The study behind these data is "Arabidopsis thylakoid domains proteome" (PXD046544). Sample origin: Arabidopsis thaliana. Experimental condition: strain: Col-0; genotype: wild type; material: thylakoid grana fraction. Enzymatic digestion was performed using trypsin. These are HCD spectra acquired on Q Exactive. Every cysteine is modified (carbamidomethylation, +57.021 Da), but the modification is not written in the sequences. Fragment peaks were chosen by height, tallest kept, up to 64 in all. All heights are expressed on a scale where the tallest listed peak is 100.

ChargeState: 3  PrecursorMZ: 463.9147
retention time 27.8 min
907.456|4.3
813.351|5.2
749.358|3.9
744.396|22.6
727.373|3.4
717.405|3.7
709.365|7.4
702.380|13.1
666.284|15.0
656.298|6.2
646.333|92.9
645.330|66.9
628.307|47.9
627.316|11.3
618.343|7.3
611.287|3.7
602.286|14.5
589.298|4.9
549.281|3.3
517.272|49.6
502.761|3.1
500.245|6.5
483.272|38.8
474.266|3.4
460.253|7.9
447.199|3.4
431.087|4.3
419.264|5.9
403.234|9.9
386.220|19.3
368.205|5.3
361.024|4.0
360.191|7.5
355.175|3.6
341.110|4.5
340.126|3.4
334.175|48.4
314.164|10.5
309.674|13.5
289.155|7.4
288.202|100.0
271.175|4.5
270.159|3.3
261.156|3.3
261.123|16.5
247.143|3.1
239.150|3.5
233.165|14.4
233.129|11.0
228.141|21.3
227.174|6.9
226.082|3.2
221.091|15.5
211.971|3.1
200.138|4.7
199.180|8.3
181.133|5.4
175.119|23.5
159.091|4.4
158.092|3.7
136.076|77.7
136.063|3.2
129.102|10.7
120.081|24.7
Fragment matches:
175.119,y1
288.202,y2
403.234,y3
517.272,y4
645.330,y5
744.396,y6
907.456,y7
502.761,y8²⁺
200.138,b2
386.220,b3
483.272,b4
646.333,b5
158.092,y1-NH3
271.175,y2-NH3
500.245,y4-NH3
627.316,y5-H2O
628.307,y5-NH3
314.164,y5-H2O²⁺
727.373,y6-NH3
368.205,b3-H2O
618.343,a5
233.129,PY-CO internal
261.123,PY internal
355.175,AWP internal
360.191,PYV internal
447.199,WPY internal
136.076,immonium Y
159.091,immonium W
Best hit: KAWPYVQNDLR
Probability: 99%
Mods: none | Molecular formula: C64H96N18O17 | Calculated mass: 1388.7201 Da | Share of listed intensity explained: 68% | Cleavages seen: 9 of 10 | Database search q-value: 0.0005